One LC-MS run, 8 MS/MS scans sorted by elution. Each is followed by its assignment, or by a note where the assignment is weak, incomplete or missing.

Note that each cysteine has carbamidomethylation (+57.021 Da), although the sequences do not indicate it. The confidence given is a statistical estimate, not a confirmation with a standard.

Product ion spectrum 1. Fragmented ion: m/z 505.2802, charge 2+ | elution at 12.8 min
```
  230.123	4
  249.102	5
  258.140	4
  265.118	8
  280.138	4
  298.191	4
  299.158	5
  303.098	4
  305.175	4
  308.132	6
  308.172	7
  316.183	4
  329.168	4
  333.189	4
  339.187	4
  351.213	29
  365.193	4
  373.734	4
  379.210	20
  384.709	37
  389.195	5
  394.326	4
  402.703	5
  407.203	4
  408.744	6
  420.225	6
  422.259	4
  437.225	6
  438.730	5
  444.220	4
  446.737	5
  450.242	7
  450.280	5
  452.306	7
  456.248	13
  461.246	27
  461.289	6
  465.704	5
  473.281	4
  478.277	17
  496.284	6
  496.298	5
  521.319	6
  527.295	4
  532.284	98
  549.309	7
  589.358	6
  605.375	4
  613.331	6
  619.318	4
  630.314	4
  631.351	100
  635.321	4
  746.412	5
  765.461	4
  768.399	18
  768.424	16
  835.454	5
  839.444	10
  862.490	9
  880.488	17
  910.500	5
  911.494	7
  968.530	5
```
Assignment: VAAHVAGAASR
Conf.: confident
Not ruled out: none found
Elemental formula: C42H72N16O13
Theoretical neutral mass: 1008.5465 Da
Fragment ions:
631.351  y7
532.284  y6
384.709  y8^2
351.213  a4
461.246  y5
379.210  b4
768.399  y8
478.277  b5
839.444  y9
308.172  internal AHV
549.309  b6
420.225  y9^2
613.331  y7-18
521.319  a6
496.284  p-18^2
450.280  a5
446.737  y10-18^2
835.454  b10
910.500  y10
444.220  y5-17
316.183  y7^2
280.138  internal AAH
333.189  y3
339.187  b8^2
365.193  internal HVAG

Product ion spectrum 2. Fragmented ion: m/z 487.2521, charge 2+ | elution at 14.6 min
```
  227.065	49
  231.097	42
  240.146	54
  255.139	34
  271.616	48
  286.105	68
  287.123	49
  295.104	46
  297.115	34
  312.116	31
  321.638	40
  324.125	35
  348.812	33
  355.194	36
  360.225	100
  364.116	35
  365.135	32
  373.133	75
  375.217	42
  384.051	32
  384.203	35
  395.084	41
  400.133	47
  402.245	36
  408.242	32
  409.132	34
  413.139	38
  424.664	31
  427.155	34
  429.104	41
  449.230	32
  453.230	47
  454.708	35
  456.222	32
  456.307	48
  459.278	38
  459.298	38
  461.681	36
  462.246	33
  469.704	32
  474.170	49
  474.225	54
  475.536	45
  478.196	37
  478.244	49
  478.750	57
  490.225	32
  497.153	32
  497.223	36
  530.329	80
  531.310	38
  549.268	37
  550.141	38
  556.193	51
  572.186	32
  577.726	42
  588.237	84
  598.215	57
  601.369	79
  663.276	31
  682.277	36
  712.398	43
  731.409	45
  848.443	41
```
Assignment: QDEAAVAAAK
Conf.: fairly confident
Not ruled out: none found
Elemental formula: C40H68N12O16
Theoretical neutral mass: 972.4876 Da
Fragment ions:
360.225  y4
530.329  y6
601.369  y7
373.133  b3
478.750  p-18^2 13C
227.065  b2-17
478.244  p-18^2
712.398  y8-18
459.298  y5

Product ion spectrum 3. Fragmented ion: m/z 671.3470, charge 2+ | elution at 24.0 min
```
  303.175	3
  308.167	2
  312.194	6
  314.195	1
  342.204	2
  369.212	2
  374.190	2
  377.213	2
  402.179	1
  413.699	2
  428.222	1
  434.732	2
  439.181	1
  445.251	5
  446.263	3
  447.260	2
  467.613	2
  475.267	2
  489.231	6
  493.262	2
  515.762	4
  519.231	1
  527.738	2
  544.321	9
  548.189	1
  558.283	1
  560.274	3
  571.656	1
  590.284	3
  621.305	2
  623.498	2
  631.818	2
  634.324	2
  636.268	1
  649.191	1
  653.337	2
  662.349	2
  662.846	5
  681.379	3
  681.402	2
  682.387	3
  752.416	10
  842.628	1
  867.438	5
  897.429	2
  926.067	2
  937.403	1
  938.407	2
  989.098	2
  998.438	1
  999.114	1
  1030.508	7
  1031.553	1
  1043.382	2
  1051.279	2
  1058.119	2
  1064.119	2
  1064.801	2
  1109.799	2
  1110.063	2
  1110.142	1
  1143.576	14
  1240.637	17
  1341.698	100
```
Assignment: TPLYDAHVAAGAR
Conf.: confident
Not ruled out: none found
Elemental formula: C59H92N18O18
Theoretical neutral mass: 1340.6837 Da
Fragment ions:
1341.698  p
1240.637  y12
1143.576  y11
752.416  y8
544.321  y6
1030.508  y10
489.231  internal PLYD
312.194  b3
867.438  y9
445.251  y5
662.846  p-17^2
515.762  y10^2
303.175  y3
681.379  y7
560.274  internal PLYDA
590.284  b5
662.349  p-18^2
897.429  b8
428.222  y5-17

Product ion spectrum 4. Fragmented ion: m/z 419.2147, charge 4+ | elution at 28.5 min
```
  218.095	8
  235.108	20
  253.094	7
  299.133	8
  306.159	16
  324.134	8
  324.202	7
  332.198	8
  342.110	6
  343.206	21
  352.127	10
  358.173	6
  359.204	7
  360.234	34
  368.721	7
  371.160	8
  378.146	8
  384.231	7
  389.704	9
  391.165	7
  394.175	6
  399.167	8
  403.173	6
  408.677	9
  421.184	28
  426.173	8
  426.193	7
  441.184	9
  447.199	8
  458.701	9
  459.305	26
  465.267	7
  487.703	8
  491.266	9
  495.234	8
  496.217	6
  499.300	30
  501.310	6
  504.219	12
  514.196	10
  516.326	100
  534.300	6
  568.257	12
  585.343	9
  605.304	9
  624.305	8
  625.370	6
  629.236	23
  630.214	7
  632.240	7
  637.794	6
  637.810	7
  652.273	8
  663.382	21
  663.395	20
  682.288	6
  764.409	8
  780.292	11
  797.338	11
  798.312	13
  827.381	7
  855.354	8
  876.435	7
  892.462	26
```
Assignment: ITPAHDFNDFGVGKR
Conf.: fairly confident
Not ruled out: none found
Elemental formula: C75H112N22O22
Theoretical neutral mass: 1672.8322 Da
Fragment ions:
516.326  y5
360.234  y3
499.300  y5-17
421.184  internal PAHD
459.305  y4
892.462  y8
343.206  y3-17
663.395  y6
332.198  y6^2
637.794  y11-17^2

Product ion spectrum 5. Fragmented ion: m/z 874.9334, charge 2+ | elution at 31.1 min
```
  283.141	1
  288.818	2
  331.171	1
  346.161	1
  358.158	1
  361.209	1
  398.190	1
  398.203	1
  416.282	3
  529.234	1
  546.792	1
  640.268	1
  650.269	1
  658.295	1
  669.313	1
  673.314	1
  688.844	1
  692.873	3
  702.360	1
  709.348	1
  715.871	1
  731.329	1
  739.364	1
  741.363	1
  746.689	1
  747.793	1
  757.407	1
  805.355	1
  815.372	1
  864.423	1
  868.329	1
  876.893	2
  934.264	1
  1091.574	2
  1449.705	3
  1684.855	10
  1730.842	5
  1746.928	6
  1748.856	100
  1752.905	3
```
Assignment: DGKPMETIQDM(+15.99)AGLVK
Conf.: fairly confident
Not ruled out: none found
Elemental formula: C73H125N19O26S2
Theoretical neutral mass: 1747.8485 Da
Fragment ions:
1748.856  p
416.282  y4
1091.574  y10
283.141  b3-18
658.295  b6
398.203  b4
529.234  b5
640.268  b6-18

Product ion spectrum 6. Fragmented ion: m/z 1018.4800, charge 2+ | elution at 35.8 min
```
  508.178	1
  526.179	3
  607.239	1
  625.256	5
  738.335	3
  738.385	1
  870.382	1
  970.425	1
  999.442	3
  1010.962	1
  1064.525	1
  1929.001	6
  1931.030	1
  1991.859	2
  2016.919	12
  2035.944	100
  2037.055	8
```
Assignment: ESDGHVIMTGPITMEYAGK
Conf.: tentative
Not ruled out: none found
Fragment ions:
2035.944  p
625.256  b6
738.335  b7
526.179  b5
970.425  b9
508.178  b5-18
607.239  b6-18

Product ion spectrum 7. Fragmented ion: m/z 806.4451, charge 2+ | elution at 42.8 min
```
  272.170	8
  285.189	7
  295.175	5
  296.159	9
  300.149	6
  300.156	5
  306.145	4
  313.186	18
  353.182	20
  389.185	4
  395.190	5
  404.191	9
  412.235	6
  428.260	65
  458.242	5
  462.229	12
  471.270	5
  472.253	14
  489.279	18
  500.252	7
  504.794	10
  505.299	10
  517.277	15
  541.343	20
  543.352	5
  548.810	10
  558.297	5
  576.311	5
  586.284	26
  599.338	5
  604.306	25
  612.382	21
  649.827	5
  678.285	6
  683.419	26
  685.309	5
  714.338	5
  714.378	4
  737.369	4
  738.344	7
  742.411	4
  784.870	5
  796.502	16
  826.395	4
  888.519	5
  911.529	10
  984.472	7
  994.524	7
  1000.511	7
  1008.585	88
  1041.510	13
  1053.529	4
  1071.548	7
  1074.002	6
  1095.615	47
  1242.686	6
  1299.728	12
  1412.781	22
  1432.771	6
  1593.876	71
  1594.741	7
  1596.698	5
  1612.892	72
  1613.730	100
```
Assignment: QALGFSPDLAALPGVR
Conf.: confident
Not ruled out: none found
Elemental formula: C73H118N20O21
Theoretical neutral mass: 1610.8780 Da
Fragment ions:
1008.585  y10
428.260  y4
1095.615  y11
683.419  y7
604.306  b6
1412.781  y14
612.382  y6
353.182  b4-17
541.343  y5
489.279  a5
313.186  b3
796.502  y8
517.277  b5
505.299  y10^2 13C
911.529  y9
504.794  y10^2
296.159  b3-17
285.189  a3
500.252  b5-17
1071.548  b11
1000.511  b10
1242.686  y12
576.311  a6
300.156  internal DLA
295.175  b3-18
742.411  y15^2
1053.529  b11-18

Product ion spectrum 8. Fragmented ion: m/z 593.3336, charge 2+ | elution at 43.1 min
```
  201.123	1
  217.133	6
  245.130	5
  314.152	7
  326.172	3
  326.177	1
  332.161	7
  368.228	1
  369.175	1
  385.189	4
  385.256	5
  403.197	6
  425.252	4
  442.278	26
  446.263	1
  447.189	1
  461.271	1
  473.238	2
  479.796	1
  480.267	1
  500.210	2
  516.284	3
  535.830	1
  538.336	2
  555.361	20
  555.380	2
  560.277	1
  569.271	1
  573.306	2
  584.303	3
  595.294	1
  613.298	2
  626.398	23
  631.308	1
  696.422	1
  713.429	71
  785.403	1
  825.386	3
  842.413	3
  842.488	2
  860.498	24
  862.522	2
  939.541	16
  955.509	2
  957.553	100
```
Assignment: DLPFSAIGPLR
Conf.: confident
Not ruled out: none found
Elemental formula: C55H88N14O15
Theoretical neutral mass: 1184.6554 Da
Fragment ions:
957.553  y9
713.429  y7
442.278  y4
860.498  y8
626.398  y6
555.361  y5
939.541  y9-18
332.161  internal PFS
314.152  internal PFS-18
403.197  internal PFSA
217.133  internal PF-28
385.256  y3
245.130  internal PF
425.252  y4-17
516.284  internal PFSAI
326.172  b3
613.298  b6-18
842.488  y8-18
473.238  b4
573.306  internal PFSAIG
538.336  y5-17
560.277  b5
201.123  a2
631.308  b6
368.228  y3-17

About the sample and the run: The sample was obtained from Caulobacter vibrioides NA1000. Experimental condition: strain: NA1000; material: whole cells. The protease used was trypsin. Instrument used: timsTOF Pro.